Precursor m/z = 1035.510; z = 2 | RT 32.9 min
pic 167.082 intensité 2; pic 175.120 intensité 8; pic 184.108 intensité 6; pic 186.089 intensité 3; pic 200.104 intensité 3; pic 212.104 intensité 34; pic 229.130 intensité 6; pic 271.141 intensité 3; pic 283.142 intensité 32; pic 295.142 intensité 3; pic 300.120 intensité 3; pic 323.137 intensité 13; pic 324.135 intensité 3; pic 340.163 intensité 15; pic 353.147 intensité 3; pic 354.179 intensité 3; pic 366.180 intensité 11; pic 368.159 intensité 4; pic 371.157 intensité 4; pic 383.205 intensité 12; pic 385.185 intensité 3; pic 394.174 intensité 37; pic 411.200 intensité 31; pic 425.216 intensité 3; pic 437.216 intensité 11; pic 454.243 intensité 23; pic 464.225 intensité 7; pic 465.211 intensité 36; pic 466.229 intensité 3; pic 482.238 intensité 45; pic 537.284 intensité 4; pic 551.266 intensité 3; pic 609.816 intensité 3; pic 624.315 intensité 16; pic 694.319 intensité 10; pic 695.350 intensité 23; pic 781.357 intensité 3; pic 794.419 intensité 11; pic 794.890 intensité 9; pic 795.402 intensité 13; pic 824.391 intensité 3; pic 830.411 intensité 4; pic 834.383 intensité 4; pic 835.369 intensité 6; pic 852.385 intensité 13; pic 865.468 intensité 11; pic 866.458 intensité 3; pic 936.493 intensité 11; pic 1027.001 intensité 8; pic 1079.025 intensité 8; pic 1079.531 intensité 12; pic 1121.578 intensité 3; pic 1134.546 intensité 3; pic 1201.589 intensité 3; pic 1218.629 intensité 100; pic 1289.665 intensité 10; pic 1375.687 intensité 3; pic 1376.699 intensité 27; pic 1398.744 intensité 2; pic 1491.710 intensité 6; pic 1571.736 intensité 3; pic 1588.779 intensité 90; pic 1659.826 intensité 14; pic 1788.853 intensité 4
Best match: PNAGAAPDSAPGQAAVASAYQR [near certain]
Mods: none | Explained intensity: 85% | Protein: Phenylethanolamine N-methyltransferase (PNMT, P11086) | Residues: 8-29 | Taxon: Homo sapiens | Measured neutral mass: 2069.005 Da
Marked peaks:
ion	m/z
y12	1218.629
y16	1588.779
b6	482.238
b5-NH3	394.174
b6-NH3	465.211
b2	212.104
b3	283.142
b5	411.200
y14	1376.699
a6	454.243
y6	695.350
y5	624.315
b4	340.163
y17	1659.826
b10	852.385
b4-NH3	323.137
a5	383.205
y9	936.493
y7	794.419
b8	694.319
y13	1289.665
y16²⁺	794.890
y1	175.120
parent-NH3²⁺	1027.001
b6-H2O	464.225
b10-NH3	835.369
a2	184.108
y4	537.284
b10-H2O	834.383
int APDS	371.157
y17²⁺	830.411
int PDS	300.120
y11	1121.578
int QA	200.104
int PGQAA	425.216
int APGQ	354.179
int QAA	271.141
b9	781.357
a10	824.391
y12²⁺	609.816
int NA	186.089

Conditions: Material from Homo sapiens was analysed. Precursors were fragmented using HCD.